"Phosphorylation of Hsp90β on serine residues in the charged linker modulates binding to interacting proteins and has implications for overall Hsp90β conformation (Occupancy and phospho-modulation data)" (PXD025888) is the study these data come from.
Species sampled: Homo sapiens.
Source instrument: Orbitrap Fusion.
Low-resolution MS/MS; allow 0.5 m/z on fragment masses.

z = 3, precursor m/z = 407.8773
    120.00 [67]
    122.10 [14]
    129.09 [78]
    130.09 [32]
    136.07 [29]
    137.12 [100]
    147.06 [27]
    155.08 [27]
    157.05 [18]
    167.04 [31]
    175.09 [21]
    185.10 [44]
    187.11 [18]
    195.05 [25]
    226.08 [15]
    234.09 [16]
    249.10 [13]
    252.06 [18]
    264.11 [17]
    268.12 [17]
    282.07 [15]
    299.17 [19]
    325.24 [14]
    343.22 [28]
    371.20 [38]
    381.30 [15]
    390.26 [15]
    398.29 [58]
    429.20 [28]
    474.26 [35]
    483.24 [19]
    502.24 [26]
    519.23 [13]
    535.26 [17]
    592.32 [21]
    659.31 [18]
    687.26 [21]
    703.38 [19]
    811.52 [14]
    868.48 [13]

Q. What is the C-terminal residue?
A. R = arginine.

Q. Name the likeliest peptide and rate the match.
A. R[Label:13C(6)15N(4)]GFMQGHVNR[Label:13C(6)15N(4)]
Conf.: 0.99

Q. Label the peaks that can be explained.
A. [(185.10, "y(1)"), (299.17, "y(2)"), (398.29, "y(3)"), (535.26, "y(4)"), (268.12, "y(4) 2+"), (592.32, "y(5)"), (371.20, "b(3)"), (502.24, "b(4)"), (687.26, "b(6)"), (519.23, "b(9) 2+"), (167.04, "y(1)-H2O"), (703.38, "y(6)-NH3"), (343.22, "a(3)"), (474.26, "a(4)"), (120.00, "Imm-F")]

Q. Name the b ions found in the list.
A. b3, b4, b6 and b9.

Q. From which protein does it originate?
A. ATP-dependent DNA/RNA helicase DHX36 (DHX36, Q9H2U1), residues 420 to 429.